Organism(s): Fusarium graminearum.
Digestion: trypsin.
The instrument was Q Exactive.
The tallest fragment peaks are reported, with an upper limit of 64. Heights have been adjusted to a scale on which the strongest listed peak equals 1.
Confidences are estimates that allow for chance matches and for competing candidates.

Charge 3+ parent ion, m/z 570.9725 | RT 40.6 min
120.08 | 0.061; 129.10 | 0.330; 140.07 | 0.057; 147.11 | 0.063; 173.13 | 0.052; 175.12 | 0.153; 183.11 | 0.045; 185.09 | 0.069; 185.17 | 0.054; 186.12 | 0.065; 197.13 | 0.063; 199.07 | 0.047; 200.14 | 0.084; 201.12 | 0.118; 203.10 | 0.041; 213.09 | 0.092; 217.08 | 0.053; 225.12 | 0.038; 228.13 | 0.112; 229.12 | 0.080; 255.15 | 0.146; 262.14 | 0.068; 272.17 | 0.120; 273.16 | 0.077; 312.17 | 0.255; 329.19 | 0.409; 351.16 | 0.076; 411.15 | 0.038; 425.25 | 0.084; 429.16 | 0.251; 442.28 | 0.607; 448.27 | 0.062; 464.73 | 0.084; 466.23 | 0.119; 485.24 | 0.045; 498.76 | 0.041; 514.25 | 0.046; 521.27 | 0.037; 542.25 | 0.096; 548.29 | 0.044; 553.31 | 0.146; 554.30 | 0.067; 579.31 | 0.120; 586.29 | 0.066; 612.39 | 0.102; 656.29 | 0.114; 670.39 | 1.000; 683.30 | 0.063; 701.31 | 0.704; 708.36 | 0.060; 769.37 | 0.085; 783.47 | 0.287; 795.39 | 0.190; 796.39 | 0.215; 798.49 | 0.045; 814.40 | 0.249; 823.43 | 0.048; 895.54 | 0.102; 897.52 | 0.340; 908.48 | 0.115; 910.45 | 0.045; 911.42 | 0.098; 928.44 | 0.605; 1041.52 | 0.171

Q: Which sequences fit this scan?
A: SGKPDTDINLVEIGPR
Match confidence: almost certain
Runners-up: none

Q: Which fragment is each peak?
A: y1 at 175.12 | int PD-CO at 185.09 | int GK at 186.12 | int DT-H2O at 199.07 | int IN-CO at 200.14 | int DI-CO at 201.12 | int PD at 213.09 | int DT at 217.08 | int IN at 228.13 | int DI at 229.12 | b3-H2O at 255.15 | y2 at 272.17 | b3 at 273.16 | y3-NH3 at 312.17 | y3 at 329.19 | b7++ at 351.16 | y4-NH3 at 425.25 | int PDTD at 429.16 | y4 at 442.28 | b9++ at 464.73 | b5 at 485.24 | b10++ at 521.27 | int PDTDI at 542.25 | y5-H2O at 553.31 | y5-NH3 at 554.30 | b6 at 586.29 | int PDTDIN at 656.29 | y6 at 670.39 | b7-H2O at 683.30 | b7 at 701.31 | y7 at 783.47 | b8-H2O at 796.39 | b8 at 814.40 | y8 at 897.52 | b9-NH3 at 911.42 | b9 at 928.44 | b10 at 1041.52

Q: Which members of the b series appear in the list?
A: b3, b5, b6, b7, b8, b9 and b10.

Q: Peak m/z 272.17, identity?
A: m/z: 272.17 | Ion: y2 | Description: the last 2 residues (PR), charge 1+

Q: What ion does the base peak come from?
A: The peak at m/z 670.39 belongs to y6, i.e. the last 6 residues (VEIGPR), charge 1+.

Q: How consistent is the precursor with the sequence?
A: Error +0.5 ppm vs. calculated m/z 570.9722.